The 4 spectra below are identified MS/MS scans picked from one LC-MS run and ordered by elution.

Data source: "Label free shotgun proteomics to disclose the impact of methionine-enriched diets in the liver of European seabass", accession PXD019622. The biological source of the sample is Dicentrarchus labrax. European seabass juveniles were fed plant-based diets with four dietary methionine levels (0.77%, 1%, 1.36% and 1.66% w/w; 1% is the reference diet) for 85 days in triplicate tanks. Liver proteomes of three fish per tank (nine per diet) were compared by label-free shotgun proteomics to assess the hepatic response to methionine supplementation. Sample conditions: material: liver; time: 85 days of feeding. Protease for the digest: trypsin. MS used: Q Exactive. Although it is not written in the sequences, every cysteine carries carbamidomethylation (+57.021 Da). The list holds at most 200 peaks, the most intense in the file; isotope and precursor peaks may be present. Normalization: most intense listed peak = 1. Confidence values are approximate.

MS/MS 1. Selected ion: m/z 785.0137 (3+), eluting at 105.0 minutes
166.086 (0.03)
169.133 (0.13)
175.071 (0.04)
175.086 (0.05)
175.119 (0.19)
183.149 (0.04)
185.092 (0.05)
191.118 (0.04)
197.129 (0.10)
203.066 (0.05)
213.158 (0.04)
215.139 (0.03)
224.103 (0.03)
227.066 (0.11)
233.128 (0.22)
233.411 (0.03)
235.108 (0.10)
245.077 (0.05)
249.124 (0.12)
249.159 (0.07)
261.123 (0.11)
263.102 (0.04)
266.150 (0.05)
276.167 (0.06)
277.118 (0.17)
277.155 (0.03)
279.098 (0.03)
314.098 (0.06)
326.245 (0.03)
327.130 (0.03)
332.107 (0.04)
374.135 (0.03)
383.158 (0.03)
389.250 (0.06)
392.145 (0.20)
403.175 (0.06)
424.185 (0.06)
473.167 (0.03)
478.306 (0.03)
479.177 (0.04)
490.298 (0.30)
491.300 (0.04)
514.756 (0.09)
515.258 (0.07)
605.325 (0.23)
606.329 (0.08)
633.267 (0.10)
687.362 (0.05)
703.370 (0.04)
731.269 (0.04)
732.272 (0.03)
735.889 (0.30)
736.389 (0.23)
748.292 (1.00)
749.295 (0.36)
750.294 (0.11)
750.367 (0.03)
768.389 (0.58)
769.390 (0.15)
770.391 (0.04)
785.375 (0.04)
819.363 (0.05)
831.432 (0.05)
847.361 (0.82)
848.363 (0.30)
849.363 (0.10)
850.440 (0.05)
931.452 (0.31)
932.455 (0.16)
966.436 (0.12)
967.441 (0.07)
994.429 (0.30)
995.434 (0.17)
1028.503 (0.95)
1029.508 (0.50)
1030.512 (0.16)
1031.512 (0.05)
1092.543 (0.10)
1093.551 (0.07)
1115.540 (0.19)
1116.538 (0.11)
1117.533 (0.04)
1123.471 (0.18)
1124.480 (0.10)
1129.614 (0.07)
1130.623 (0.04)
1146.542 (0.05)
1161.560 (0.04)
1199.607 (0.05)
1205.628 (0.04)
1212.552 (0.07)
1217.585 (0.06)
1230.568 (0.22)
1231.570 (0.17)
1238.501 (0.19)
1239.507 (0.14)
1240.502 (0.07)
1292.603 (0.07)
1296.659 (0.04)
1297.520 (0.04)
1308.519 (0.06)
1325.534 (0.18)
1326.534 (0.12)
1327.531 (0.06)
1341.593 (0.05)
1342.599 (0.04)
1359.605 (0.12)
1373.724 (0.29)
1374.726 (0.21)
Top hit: RMDTEDVFEDSPYYDTLTR
Conf.: near certain, 99%
Marked peaks: int DS-CO (175.071); y1 (175.119); int SP (185.092); int TL-H2O (197.129); int DS (203.066); int TL (215.139); int ED-H2O (227.066); int PY-CO (233.128); int ED (245.077); int FE-CO (249.124); int PY (261.123); y2 (276.167); int FE (277.118); int YD (279.098); int EDS-H2O (314.098); int EDS (332.107); int FED-H2O (374.135); y3 (389.250); int FED (392.145); b3 (403.175); b7^2+ (424.185); int FEDS (479.177); y4 (490.298); y4 M+1 (491.300); y8^2+ (514.756); y8^2+ M+1 (515.258); y5 (605.325); y5 M+1 (606.329); b5 (633.267); b6-NH3 (731.269); b6-NH3 M+1 (732.272); b6 (748.292); b6 M+1 (749.295); b6 M+2 (750.294); y6 (768.389); y6 M+1 (769.390); y6 M+2 (770.391); a7 (819.363); b7 (847.361); b7 M+1 (848.363); b7 M+2 (849.363); y7 (931.452); y7 M+1 (932.455); a8 (966.436); a8 M+1 (967.441); b8 (994.429); b8 M+1 (995.434); y8 (1028.503); y8 M+1 (1029.508); y8 M+2 (1030.512); y8 M+3 (1031.512); y9 (1115.540); y9 M+1 (1116.538); y9 M+2 (1117.533); b9 (1123.471); b9 M+1 (1124.480); y10-H2O (1212.552); y10 (1230.568); y10 M+1 (1231.570); b10 (1238.501); b10 M+1 (1239.507); b10 M+2 (1240.502); b11 (1325.534); b11 M+1 (1326.534); b11 M+2 (1327.531); y11-H2O (1341.593); y11-H2O M+1 (1342.599); y11 (1359.605)

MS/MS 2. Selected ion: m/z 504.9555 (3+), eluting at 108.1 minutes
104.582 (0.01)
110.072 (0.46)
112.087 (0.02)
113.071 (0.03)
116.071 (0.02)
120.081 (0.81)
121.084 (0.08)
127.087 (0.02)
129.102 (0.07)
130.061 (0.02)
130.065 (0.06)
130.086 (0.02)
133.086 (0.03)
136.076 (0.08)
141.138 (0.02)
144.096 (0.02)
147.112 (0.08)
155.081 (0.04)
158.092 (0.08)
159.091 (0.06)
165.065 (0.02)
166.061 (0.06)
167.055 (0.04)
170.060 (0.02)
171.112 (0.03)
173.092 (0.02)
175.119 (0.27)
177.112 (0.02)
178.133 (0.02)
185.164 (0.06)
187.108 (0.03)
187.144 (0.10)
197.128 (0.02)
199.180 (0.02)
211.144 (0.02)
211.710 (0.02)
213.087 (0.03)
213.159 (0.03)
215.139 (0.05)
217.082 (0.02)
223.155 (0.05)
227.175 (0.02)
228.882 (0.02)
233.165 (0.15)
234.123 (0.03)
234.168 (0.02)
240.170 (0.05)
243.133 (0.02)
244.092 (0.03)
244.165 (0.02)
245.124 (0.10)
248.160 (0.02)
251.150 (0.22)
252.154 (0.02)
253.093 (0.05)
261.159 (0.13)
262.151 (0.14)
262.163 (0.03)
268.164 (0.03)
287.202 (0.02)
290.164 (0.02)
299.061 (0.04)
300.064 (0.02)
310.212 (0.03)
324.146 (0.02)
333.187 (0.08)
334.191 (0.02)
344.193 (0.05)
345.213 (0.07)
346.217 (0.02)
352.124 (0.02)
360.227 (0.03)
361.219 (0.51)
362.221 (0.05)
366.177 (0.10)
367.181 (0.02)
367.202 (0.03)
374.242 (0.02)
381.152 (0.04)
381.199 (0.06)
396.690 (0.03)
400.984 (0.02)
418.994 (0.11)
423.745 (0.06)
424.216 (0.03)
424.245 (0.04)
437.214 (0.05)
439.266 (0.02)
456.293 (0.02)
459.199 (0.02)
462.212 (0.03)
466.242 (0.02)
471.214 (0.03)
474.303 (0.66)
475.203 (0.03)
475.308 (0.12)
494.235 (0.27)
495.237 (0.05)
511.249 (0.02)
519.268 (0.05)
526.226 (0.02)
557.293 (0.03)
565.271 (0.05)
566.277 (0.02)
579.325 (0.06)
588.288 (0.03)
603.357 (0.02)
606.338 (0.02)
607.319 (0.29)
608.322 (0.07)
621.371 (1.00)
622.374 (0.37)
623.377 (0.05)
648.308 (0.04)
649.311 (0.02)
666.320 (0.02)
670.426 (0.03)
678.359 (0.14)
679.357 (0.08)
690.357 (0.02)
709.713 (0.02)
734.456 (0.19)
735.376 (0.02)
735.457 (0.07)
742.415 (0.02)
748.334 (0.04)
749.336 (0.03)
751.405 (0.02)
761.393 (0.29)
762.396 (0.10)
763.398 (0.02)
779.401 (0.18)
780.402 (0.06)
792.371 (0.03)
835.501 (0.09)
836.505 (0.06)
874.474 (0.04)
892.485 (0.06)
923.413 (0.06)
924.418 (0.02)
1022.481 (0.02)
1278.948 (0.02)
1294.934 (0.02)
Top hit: LHDAGIATLFLVSR
Conf.: near certain, 99%
Marked peaks: imm. H (110.072); imm. R-NH3 (112.087); imm. F (120.081); imm. F M+1 (121.084); int AT-H2O (155.081); y1-NH3 (158.092); int GI (171.112); int AT (173.092); y1 (175.119); int LV-CO (185.164); int VS (187.108); int TL-CO (187.144); int TL-H2O (197.128); int LV (213.159); int TL (215.139); a2 (223.155); int LF-CO (233.165); int LF-CO M+1 (234.168); int DAG (244.092); y2-NH3 (245.124); b2 (251.150); b2 M+1 (252.154); int HD (253.093); int LF (261.159); y2 (262.151); int LF M+1 (262.163); y3-NH3 (344.193); int FLV (360.227); y3 (361.219); y3 M+1 (362.221); b3 (366.177); b3 M+1 (367.181); int LFL (374.242); int HDAG (381.152); b8-H2O^2+ (381.199); b4 (437.214); y4-H2O (456.293); a5 (466.242); y4 (474.303); y4 M+1 (475.308); b5 (494.235); b5 M+1 (495.237); a6 (579.325); y5-H2O (603.357); b6 (607.319); b6 M+1 (608.322); y5 (621.371); y5 M+1 (622.374); y5 M+2 (623.377); b7 (678.359); b7 M+1 (679.357); y6 (734.456); y6 M+1 (735.457); a8 (751.405); b8-H2O (761.393); b8-H2O M+1 (762.396); b8-H2O M+2 (763.398); b8 (779.401); b8 M+1 (780.402); y7 (835.501); y7 M+1 (836.505); b9-H2O (874.474); b9 (892.485)

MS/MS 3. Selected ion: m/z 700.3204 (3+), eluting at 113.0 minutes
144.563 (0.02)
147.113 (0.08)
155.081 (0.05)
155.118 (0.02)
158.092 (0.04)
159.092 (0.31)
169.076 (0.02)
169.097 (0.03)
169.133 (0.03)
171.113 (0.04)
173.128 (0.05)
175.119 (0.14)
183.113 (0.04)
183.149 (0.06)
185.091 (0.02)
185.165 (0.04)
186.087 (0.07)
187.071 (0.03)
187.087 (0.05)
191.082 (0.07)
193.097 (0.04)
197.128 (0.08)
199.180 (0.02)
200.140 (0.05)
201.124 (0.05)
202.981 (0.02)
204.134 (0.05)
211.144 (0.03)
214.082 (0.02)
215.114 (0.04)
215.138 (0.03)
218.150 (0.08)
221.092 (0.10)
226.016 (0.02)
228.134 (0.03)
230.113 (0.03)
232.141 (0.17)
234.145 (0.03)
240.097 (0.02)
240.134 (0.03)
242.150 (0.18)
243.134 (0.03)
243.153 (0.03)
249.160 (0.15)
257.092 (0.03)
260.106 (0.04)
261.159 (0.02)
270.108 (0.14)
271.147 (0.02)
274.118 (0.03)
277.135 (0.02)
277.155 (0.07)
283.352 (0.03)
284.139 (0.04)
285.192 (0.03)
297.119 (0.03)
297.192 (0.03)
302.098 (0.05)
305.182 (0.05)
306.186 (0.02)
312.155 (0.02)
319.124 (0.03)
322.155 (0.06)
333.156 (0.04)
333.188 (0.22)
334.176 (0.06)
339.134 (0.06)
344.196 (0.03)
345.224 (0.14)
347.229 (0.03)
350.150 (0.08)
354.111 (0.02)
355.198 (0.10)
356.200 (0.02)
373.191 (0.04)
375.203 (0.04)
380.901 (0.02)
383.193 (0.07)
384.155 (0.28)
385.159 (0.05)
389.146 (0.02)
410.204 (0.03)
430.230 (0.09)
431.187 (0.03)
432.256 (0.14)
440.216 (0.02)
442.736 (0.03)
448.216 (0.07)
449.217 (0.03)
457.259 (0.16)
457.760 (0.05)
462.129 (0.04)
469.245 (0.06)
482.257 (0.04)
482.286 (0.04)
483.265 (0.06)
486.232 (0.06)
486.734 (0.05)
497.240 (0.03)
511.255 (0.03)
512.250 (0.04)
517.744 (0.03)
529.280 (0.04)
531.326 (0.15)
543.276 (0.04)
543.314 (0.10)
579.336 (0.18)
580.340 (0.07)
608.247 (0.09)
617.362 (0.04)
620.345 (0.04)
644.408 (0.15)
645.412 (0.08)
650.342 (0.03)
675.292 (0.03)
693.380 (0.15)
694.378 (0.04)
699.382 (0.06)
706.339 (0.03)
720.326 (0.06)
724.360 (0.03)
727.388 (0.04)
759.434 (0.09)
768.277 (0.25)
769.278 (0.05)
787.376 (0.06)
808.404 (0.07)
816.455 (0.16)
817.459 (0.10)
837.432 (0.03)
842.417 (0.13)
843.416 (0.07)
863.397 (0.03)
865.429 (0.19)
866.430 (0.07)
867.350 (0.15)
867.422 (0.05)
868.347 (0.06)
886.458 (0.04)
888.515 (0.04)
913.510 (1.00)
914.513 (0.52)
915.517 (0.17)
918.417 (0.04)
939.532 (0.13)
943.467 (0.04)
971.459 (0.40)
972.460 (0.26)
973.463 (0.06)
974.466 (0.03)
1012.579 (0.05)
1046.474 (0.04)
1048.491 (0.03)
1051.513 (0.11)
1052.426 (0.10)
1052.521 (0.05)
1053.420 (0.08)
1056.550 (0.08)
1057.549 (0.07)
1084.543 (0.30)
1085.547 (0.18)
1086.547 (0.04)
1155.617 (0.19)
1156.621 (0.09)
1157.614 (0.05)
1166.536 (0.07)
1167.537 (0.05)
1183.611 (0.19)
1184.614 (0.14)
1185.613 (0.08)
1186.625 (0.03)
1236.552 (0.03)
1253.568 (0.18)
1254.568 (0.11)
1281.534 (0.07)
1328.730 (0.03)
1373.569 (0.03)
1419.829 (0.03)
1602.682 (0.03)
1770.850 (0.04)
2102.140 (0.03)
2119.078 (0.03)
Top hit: YGYLYWSDWGDNPHIGR
Conf.: near certain, 99%
Marked peaks: y1-NH3 (158.092); imm. W (159.092); y1 (175.119); a2 (193.097); y2-NH3 (215.114); b2 (221.092); y2 (232.141); int GYL (334.176); y3 (345.224); b3 (384.155); b3 M+1 (385.159); int WSD (389.146); int YLY (440.216); a4 (469.245); y4 (482.286); b4 (497.240); y9-NH3^2+ (517.744); y5 (579.336); y5 M+1 (580.340); y6 (693.380); y6 M+1 (694.378); y12^2+ (720.326); y7 (808.404); y8 (865.429); y8 M+1 (866.430); y9 (1051.513); y9 M+1 (1052.521); y10 (1166.536); y10 M+1 (1167.537); y11-NH3 (1236.552); y11 (1253.568); y11 M+1 (1254.568)

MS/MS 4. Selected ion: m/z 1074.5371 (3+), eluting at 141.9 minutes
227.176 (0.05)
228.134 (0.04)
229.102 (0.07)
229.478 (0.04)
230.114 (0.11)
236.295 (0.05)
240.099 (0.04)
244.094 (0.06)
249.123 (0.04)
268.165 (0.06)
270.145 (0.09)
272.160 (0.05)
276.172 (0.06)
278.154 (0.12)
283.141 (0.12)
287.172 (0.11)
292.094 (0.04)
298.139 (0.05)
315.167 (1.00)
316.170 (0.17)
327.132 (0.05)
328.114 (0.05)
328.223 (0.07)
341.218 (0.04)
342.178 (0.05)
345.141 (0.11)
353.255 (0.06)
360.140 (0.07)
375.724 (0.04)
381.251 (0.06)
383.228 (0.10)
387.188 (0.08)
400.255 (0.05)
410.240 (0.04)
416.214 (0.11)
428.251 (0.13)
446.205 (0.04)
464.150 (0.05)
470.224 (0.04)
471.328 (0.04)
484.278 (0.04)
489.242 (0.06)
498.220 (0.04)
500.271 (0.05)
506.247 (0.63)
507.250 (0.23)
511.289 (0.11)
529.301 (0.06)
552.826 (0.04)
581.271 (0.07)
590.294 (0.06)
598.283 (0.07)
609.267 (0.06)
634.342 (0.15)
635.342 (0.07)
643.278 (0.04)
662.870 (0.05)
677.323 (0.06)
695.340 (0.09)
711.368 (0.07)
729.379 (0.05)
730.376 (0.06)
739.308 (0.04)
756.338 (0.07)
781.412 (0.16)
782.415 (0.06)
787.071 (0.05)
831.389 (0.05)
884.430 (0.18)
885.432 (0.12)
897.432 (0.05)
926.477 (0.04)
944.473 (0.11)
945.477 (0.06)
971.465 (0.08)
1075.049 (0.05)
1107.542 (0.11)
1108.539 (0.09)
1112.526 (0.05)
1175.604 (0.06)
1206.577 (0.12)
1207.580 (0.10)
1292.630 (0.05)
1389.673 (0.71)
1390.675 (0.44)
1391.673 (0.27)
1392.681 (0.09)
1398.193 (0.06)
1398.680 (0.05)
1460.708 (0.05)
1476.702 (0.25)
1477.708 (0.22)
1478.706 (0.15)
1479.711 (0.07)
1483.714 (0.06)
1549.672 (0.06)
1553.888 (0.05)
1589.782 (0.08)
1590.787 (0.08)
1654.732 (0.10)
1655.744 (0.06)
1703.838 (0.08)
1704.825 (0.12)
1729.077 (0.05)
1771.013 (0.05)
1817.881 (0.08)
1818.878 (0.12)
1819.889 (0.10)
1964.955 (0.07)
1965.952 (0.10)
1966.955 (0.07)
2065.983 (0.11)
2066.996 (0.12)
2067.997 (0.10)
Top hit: SNLLTQDTGLLTFNNLSPGQYYFKPMMK
Conf.: near certain, 99%
Marked peaks: int LL (227.176); int NL (228.134); int PM (229.102); int TQ (230.114); int QD (244.094); int TF (249.123); int TGL (272.160); int FK (276.172); y2 (278.154); int PGQ (283.141); a3 (287.172); b3-NH3 (298.139); b3 (315.167); b3 M+1 (316.170); int YY (327.132); int LLT (328.223); int NLL (341.218); int NNL (342.178); int TQD (345.141); int PMM (360.140); int DTGL (387.188); a4 (400.255); b4-H2O (410.240); b4 (428.251); int PGQY (446.205); y4 (506.247); y4 M+1 (507.250); b5-H2O (511.289); b5 (529.301); int PGQYY (609.267); y5 (634.342); y5 M+1 (635.342); y11^2+ (695.340); int PGQYYF (756.338); y6 (781.412); y6 M+1 (782.415); y7 (944.473); y7 M+1 (945.477); y8 (1107.542); y8 M+1 (1108.539); y10 (1292.630); y11 (1389.673); y11 M+1 (1390.675); y11 M+2 (1391.673); y11 M+3 (1392.681); b25-H2O^2+ (1398.193); y12 (1476.702); y12 M+1 (1477.708); y12 M+2 (1478.706); y12 M+3 (1479.711); y13 (1589.782); y13 M+1 (1590.787); y14 (1703.838); y15 (1817.881); y15 M+1 (1818.878); y15 M+2 (1819.889); y16 (1964.955); y16 M+1 (1965.952); y16 M+2 (1966.955); y17 (2065.983); y17 M+1 (2066.996); y17 M+2 (2067.997)